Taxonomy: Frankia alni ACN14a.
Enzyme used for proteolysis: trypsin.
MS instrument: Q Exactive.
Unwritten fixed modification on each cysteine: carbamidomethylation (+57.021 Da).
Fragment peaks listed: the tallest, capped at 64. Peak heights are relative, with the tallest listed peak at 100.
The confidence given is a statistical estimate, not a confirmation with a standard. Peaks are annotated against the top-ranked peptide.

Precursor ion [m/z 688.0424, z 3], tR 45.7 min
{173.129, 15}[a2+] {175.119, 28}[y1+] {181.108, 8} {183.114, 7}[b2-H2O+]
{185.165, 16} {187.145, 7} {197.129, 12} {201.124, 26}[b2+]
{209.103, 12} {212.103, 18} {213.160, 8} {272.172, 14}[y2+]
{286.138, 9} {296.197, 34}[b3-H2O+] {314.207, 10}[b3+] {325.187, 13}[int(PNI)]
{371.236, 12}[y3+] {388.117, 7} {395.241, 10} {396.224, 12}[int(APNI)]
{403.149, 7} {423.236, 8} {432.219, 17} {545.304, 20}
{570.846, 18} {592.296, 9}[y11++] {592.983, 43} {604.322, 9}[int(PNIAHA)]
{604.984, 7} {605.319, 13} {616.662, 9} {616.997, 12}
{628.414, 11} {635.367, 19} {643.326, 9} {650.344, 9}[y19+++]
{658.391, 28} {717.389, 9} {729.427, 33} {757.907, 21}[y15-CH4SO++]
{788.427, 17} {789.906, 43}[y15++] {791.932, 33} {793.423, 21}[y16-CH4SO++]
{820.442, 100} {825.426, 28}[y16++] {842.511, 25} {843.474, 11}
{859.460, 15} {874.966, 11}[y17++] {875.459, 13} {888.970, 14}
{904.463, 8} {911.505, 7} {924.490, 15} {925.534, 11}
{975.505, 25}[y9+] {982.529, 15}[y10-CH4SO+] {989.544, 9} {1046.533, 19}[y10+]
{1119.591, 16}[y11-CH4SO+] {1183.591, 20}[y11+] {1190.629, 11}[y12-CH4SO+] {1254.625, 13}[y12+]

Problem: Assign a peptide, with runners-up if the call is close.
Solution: LSLVAPNIAHAEATM(+15.99)GVVPR
ID confidence: 0.99
Other contenders: n/a
Probable co-eluting peptide: GAEEM(+15.99)LALLQER, charge 2, m/z 688.35; its peaks: y3+ 432.22, y4+ 545.30, y5+ 658.39, y6+ 729.43, y7+ 842.51, y8+ 989.54